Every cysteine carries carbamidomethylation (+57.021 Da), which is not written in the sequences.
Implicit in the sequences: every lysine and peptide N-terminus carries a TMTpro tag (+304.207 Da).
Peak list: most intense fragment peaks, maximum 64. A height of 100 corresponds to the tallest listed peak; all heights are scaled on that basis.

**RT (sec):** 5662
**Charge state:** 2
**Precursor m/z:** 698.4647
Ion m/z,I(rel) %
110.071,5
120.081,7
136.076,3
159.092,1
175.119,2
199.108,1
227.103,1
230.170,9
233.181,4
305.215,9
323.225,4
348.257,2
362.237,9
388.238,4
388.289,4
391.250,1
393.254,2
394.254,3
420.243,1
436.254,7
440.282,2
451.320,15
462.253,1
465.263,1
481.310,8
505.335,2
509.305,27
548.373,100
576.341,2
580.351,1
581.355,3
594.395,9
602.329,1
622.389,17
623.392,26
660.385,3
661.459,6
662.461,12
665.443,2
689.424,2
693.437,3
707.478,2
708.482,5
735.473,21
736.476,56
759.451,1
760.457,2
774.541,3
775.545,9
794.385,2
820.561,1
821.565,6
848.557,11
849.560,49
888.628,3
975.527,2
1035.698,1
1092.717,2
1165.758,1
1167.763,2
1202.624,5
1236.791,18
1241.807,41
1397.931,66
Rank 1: GFILLPK, probability 99%
PTMs: only the fixed ones
Formula: C56[13C]14H116N10[15N]4O14
Calculated mass: 1394.9147 Da
Bond coverage: 6 of 6
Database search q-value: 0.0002
From protein: Coronin-7 (Coro7, O35828)
Residues: 778-784
Precursor neutral mass: 1394.915 Da
Order taken from the database: none
Identified fragments: 120.081 -> imm. F; 305.215 -> tag ion; 362.237 -> b(1); 451.320 -> y(1); 481.310 -> a(2); 509.305 -> b(2); 548.373 -> y(2); 594.395 -> a(3); 622.389 -> b(3); 661.459 -> y(3); 707.478 -> a(4); 735.473 -> b(4); 774.541 -> y(4); 820.561 -> a(5); 848.557 -> b(5)

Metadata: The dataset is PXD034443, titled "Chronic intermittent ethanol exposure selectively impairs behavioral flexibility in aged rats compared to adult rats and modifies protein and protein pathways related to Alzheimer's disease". This one is from Rattus norvegicus. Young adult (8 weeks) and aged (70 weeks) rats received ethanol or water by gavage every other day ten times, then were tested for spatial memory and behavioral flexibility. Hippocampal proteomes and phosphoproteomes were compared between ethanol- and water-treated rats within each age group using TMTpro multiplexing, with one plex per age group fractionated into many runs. Sample conditions: material: hippocampus; time: young adult (8 weeks old at start); tmt mix: ethanol gavage and water gavage rats; fraction: 2. Proteolysis: trypsin. Measurements were performed with Q Exactive HF as the instrument.